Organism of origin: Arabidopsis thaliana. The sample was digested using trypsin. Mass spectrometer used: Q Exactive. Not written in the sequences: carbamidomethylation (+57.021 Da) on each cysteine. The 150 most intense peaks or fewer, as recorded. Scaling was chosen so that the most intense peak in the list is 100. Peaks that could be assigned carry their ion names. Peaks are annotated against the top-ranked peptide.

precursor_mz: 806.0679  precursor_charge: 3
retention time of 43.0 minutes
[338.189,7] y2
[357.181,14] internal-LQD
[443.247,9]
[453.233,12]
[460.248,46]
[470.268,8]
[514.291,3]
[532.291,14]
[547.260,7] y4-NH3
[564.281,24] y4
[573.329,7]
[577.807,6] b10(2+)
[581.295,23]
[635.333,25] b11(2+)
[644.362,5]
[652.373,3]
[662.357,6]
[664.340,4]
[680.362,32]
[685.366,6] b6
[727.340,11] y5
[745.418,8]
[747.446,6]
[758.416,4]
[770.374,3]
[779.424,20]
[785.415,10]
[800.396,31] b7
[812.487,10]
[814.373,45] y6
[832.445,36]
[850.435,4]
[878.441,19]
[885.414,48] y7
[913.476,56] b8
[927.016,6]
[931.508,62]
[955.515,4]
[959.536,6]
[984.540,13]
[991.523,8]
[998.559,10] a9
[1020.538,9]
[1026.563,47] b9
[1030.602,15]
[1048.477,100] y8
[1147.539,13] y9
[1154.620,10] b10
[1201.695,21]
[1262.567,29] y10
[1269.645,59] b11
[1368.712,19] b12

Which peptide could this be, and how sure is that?
AQDRLTDLLQDVYASYPEYR (almost certain)

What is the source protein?
Alpha-glucan water dikinase 1, chloroplastic (GWD1, Q9SAC6), residues 565 to 584; it is shared, with other genes numbering 2.

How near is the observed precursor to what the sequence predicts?
We calculate m/z 806.0642, so the error is +4.6 ppm.

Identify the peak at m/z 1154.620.
The signal at m/z 1154.620 corresponds to b10, namely the first 10 residues (AQDRLTDLLQ), charge 1+.

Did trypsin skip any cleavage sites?
1 found, after R4.